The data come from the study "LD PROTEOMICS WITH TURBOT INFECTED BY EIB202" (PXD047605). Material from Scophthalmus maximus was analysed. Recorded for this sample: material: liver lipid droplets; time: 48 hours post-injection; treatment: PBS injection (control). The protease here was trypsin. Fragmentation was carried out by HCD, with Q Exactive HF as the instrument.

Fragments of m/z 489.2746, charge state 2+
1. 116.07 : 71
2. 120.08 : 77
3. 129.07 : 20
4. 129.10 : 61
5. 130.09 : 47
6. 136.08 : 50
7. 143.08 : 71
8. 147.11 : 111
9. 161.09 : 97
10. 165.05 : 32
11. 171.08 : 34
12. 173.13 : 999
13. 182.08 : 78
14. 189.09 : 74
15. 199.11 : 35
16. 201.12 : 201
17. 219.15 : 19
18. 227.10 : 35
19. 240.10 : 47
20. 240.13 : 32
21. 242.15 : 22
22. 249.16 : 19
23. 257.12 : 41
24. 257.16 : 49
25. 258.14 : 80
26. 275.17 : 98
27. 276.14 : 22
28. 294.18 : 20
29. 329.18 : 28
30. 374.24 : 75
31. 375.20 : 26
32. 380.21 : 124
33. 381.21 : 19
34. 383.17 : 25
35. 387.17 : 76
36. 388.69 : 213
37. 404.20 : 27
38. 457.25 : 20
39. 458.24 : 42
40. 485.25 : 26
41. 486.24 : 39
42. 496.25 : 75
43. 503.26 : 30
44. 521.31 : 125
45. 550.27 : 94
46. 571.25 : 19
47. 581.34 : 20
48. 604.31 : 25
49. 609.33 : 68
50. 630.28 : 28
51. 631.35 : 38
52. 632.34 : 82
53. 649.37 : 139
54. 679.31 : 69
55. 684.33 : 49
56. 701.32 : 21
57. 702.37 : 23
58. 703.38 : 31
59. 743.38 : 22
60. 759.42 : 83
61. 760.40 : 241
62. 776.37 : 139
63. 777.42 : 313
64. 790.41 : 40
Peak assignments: imm F (120.08), y1-H2O (129.10), y1-NH3 (130.09), y1 (147.11), a2 (173.13), b2 (201.12), internal LQ (242.15), internal QQ (257.12), y2-H2O (257.16), y2-NH3 (258.14), y2 (275.17), internal QF (276.14), b3 (329.18), y3 (374.24), internal QFV (375.20), internal QQF (404.20), b4 (457.25), internal QQFV (503.26), y4 (521.31), b5 (604.31), y5-NH3 (632.34), y5 (649.37), b6 (703.38), y6-NH3 (760.40), y6 (777.42)
First choice: SLQQFVQK
Est. probability: 0.99
Mods: none; Mass error: +0.5 ppm; Explained intensity: 59%; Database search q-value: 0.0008; Precursor neutral mass: 976.535 Da; Termini: one end was not made by the enzyme; Order taken from the database: S1-L2